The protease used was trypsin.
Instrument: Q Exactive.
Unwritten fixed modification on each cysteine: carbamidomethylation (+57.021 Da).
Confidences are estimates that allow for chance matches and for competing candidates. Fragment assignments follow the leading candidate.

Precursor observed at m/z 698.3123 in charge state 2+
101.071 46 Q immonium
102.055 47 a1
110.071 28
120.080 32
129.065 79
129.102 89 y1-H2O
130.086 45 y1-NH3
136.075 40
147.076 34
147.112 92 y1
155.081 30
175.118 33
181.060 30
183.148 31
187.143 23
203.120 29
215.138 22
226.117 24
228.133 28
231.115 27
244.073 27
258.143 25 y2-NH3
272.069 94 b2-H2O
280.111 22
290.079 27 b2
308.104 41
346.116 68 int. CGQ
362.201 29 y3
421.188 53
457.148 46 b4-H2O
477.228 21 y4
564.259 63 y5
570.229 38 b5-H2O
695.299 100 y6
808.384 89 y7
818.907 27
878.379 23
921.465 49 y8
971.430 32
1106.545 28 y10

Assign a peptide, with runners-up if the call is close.
ECGQLLMSDSQK (90%)

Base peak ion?
The annotation at m/z 695.299 is y6, which stands for the last 6 residues (MSDSQK), charge 1+.